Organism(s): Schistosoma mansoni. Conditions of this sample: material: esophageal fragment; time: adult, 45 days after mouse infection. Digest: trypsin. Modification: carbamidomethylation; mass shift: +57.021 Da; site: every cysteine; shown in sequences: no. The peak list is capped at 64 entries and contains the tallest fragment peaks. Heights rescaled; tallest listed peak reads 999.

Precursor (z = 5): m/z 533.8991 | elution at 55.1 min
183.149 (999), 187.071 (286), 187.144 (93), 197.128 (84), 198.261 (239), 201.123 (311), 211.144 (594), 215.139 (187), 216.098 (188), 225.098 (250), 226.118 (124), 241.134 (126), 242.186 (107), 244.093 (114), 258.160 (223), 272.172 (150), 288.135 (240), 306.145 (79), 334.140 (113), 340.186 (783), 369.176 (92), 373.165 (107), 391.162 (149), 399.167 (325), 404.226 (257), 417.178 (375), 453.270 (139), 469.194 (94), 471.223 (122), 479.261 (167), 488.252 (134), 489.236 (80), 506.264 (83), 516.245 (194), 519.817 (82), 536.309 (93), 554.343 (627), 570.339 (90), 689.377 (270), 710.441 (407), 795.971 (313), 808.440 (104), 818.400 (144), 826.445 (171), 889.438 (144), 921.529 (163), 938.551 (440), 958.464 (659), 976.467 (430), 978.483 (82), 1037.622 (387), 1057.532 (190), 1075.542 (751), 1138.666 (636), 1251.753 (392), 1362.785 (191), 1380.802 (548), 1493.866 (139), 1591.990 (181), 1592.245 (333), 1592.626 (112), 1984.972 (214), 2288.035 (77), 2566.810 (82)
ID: LKNEFGEASVPLELTVLDRPGKPR
Match confidence: 0.99
Theoretical neutral mass: 2664.4599 Da
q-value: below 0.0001
Order not fixed by the main ion series: L1-K2, N3-E7, L17-D18, P20-K22, P23-R24
Peak identities: y2 at 272.172; y5 at 554.343; y6 at 710.441; y8 at 938.551; y9 at 1037.622; y10 at 1138.666; y11 at 1251.753; y12 at 1380.802; y13 at 1493.866; y14 2+ at 795.971; b2 at 242.186; b7 at 818.400; b8 at 889.438; b9 at 976.467; b10 at 1075.542; y7-NH3 at 808.440; y8-NH3 at 921.529; y12-H2O at 1362.785; b9-H2O at 958.464; b10-H2O at 1057.532; int. PL-CO at 183.149; int. GE at 187.071; int. LT-CO at 187.144; int. VP at 197.128; int. TV at 201.123; int. PL at 211.144; int. LT at 215.139; int. NE-CO at 216.098; int. NE at 244.093; int. EFG at 334.140; int. PLE at 340.186; int. NEF at 391.162; int. PLEL at 453.270